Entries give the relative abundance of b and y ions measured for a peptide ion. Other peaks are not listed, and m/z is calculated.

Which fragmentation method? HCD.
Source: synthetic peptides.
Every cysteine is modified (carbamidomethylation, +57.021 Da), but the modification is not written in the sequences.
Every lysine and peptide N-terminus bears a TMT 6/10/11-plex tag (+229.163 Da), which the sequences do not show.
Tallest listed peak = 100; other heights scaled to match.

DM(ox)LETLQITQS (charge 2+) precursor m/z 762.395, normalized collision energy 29
m=1076.550 i=100 <b7>
m=948.491 i=64 <b6>
m=835.407 i=55 <b5>
m=1189.634 i=40 <b8>
m=335.156 i=32 <y3>
m=234.108 i=23 <y2>
m=345.197 i=22 <b1>
m=605.317 i=14 <b3>
m=1290.681 i=14 <b9>
m=492.233 i=9 <b2>

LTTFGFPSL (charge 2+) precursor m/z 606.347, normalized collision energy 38
m=749.440 i=100 <b5>
m=316.187 i=56 <y3>
m=896.508 i=30 <b6>
m=545.350 i=24 <b3>
m=692.418 i=23 <b4>
m=219.134 i=21 <y2>
m=343.254 i=19 <b1>
m=444.302 i=15 <b2>
m=132.102 i=4 <y1>
m=463.255 i=1 <y4>

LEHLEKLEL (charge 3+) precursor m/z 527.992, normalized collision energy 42
m=472.297 i=100 <b2>
m=305.182 i=57 <b3²⁺>
m=609.356 i=55 <b3>
m=426.245 i=24 <b5²⁺>
m=343.254 i=17 <b1>
m=487.310 i=15 <y6²⁺>
m=361.724 i=12 <b4²⁺>
m=860.529 i=8 <y5>
m=731.486 i=7 <y4>
m=604.874 i=6 <b6²⁺>
m=132.102 i=3 <y1>
m=722.440 i=3 <b4>
m=851.482 i=3 <b5>
m=973.613 i=3 <y6>

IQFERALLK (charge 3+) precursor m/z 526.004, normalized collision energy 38
m=489.360 i=100 <y2>
m=376.276 i=93 <y1>
m=673.481 i=59 <y4>
m=471.313 i=55 <b2>
m=452.266 i=52 <b5²⁺>
m=602.444 i=50 <y3>
m=415.295 i=47 <y5²⁺>
m=618.381 i=43 <b3>
m=617.379 i=41 <y8²⁺>
m=343.254 i=38 <b1>
m=747.424 i=28 <b4>
m=544.327 i=16 <b7²⁺>
m=553.350 i=14 <y7²⁺>
m=600.869 i=12 <b8²⁺>
m=487.785 i=9 <b6²⁺>
m=245.184 i=3 <y2²⁺>

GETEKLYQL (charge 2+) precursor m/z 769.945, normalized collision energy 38
m=640.369 i=100 <b7²⁺>
m=558.837 i=87 <b6²⁺>
m=704.398 i=84 <b8²⁺>
m=502.295 i=64 <b5²⁺>
m=416.234 i=31 <b2>
m=646.325 i=31 <b4>
m=287.192 i=14 <b1>
m=517.282 i=13 <b3>
m=893.566 i=12 <y5>
m=1252.699 i=9 <y8>
m=1003.582 i=7 <b5>
m=260.160 i=6 <y2>
m=1022.608 i=6 <y6>
m=1116.667 i=5 <b6>
m=1279.730 i=4 <b7>
m=423.224 i=2 <y3>
m=132.102 i=1 <y1>

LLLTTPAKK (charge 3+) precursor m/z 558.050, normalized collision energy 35
m=451.315 i=100 <y4²⁺>
m=665.447 i=81 <y8²⁺>
m=552.363 i=77 <y6²⁺>
m=343.254 i=65 <b1>
m=608.905 i=65 <y7²⁺>
m=456.338 i=58 <b2>
m=569.422 i=39 <b3>
m=501.839 i=34 <y5²⁺>
m=901.624 i=29 <y4>
m=376.276 i=25 <y1>
m=771.518 i=21 <b5>
m=670.470 i=20 <b4>
m=648.936 i=14 <b8²⁺>
m=1002.671 i=8 <y5>
m=367.270 i=7 <y2²⁺>
m=1103.719 i=7 <y6>
m=733.534 i=5 <y2>
m=804.571 i=4 <y3>
m=939.608 i=3 <b7>

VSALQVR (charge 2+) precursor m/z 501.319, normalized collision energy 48
m=175.119 i=100 <y1>
m=487.308 i=94 <b3>
m=416.271 i=40 <b2>
m=600.392 i=35 <b4>
m=329.239 i=21 <b1>
m=274.187 i=16 <y2>
m=673.399 i=12 <y6>
m=728.450 i=8 <b5>
m=402.246 i=6 <y3>
m=515.330 i=4 <y4>
m=586.367 i=4 <y5>

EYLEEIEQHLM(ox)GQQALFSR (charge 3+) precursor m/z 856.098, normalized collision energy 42
m=893.445 i=100 <b5>
m=764.403 i=63 <b4>
m=522.276 i=52 <b2>
m=635.360 i=46 <b3>
m=359.213 i=45 <b1>
m=175.119 i=30 <y1>
m=906.479 i=28 <y8>
m=1006.529 i=27 <b6>
m=1135.572 i=26 <b7>
m=409.219 i=16 <y3>
m=262.151 i=13 <y2>
m=1263.631 i=13 <b8>
m=593.341 i=11 <y5>
m=721.399 i=9 <y6>
m=700.848 i=8 <b9²⁺>
m=849.458 i=5 <y7>
m=757.390 i=3 <b10²⁺>
m=1053.515 i=3 <y9>
m=361.203 i=1 <y6²⁺>
m=830.908 i=1 <b11²⁺>
m=1166.599 i=1 <y10>

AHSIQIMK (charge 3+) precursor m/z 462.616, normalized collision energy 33
m=507.316 i=100 <y2>
m=620.400 i=59 <y3>
m=525.298 i=58 <b3>
m=376.276 i=55 <y1>
m=383.724 i=50 <b5²⁺>
m=263.153 i=41 <b3²⁺>
m=638.382 i=33 <b4>
m=438.266 i=32 <b2>
m=748.459 i=27 <y4>
m=219.637 i=20 <b2²⁺>
m=301.207 i=11 <b1>
m=766.441 i=11 <b5>
m=319.695 i=10 <b4²⁺>
m=440.266 i=3 <b6²⁺>
m=861.543 i=1 <y5>

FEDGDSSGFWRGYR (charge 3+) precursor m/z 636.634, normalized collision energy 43
m=175.119 i=100 <y1>
m=558.273 i=76 <y9²⁺>
m=395.204 i=73 <y3>
m=621.308 i=60 <b3>
m=793.357 i=56 <b5>
m=506.281 i=41 <b2>
m=377.239 i=40 <b1>
m=678.330 i=32 <b4>
m=644.297 i=29 <y11²⁺>
m=338.182 i=10 <y2>
m=369.196 i=9 <y5²⁺>
m=471.241 i=9 <y7²⁺>
m=1024.442 i=8 <b8>
m=514.757 i=7 <y8²⁺>
m=880.389 i=7 <b6>
m=701.810 i=5 <y12²⁺>
m=442.730 i=4 <y6²⁺>
m=276.156 i=3 <y4²⁺>
m=757.349 i=3 <b11²⁺>
m=766.332 i=3 <y13²⁺>
m=941.474 i=3 <y7>
m=967.421 i=3 <b7>
m=1171.510 i=3 <b9>
m=551.305 i=2 <y4>
m=737.384 i=2 <y5>
m=1115.538 i=2 <y9>

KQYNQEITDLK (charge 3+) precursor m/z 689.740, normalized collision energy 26
m=625.351 i=100 <b6²⁺>
m=789.930 i=75 <b9²⁺>
m=681.893 i=67 <b7²⁺>
m=489.360 i=50 <y2>
m=705.434 i=50 <y4>
m=560.829 i=25 <b5²⁺>
m=732.417 i=25 <b8²⁺>
m=818.518 i=25 <y5>
m=376.276 i=17 <y1>
m=439.779 i=17 <b3²⁺>
m=496.800 i=17 <b4²⁺>
m=604.387 i=17 <y3>
m=947.561 i=17 <y6>
m=846.472 i=8 <b10²⁺>

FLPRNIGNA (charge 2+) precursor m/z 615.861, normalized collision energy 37
m=490.323 i=100 <b2>
m=377.239 i=73 <b1>
m=741.400 i=35 <y7>
m=372.242 i=34 <b4²⁺>
m=429.263 i=28 <b5²⁺>
m=571.338 i=28 <b8²⁺>
m=854.484 i=18 <y8>
m=204.098 i=14 <y2>
m=514.316 i=10 <b7²⁺>
m=261.119 i=8 <y3>
m=485.805 i=6 <b6²⁺>
m=374.203 i=2 <y4>
m=488.246 i=2 <y5>
m=644.347 i=2 <y6>
m=743.477 i=2 <b4>
m=1027.625 i=2 <b7>
m=857.519 i=1 <b5>
m=970.604 i=1 <b6>

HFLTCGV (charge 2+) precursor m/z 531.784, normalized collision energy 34
m=514.298 i=100 <b2>
m=627.382 i=80 <b3>
m=367.229 i=70 <b1>
m=728.429 i=45 <b4>
m=335.138 i=43 <y3>
m=364.718 i=24 <b4²⁺>
m=175.108 i=23 <y2>
m=118.086 i=15 <y1>
m=473.244 i=14 <b6²⁺>
m=444.734 i=10 <b5²⁺>
m=945.481 i=9 <b6>
m=888.460 i=5 <b5>